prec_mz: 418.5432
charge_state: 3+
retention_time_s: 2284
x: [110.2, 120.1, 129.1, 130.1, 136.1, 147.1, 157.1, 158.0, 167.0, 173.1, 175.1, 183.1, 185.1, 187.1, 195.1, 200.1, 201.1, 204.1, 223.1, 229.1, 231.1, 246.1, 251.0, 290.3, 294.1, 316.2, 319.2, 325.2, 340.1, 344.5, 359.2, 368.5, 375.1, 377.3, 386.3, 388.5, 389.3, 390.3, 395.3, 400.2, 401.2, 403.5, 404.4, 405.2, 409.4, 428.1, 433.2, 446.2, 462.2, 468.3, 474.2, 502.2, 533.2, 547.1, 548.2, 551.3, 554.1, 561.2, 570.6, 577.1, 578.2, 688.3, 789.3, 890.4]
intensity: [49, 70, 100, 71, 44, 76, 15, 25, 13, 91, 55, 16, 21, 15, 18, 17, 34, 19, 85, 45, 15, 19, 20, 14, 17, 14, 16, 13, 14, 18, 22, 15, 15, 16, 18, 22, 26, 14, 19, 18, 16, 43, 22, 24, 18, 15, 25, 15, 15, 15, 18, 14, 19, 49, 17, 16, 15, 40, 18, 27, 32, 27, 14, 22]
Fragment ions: imm. H at 110.2, imm. F at 120.1, y1-18 at 129.1, imm. Y at 136.1, y1 at 147.1, a2 at 173.1, b2-18 at 183.1, b2 at 201.1, y2 at 294.1, y6^2 at 395.3, y3-17 at 405.2, y7^2 at 446.2, y4-18 at 533.2, y4 at 551.3, y9^2 at 570.6, y5 at 688.3, y6 at 789.3, y7 at 890.4
Proposed sequence: ISYTTHEQFK
Estimated confidence: 99%
Chemical formula: C57H84N14O18 | Precursor mass error: -0.8 ppm | Share of listed intensity explained: 38%

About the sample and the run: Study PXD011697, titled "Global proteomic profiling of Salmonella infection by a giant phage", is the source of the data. The biological source of the sample is Salmonella phage SPN3US. Sample conditions: material: cells; medium: M9CA medium with glucose. Digested with trypsin. The experiment used Orbitrap Fusion Lumos as its mass spectrometer. Expect fragment mass errors of up to 0.5 m/z.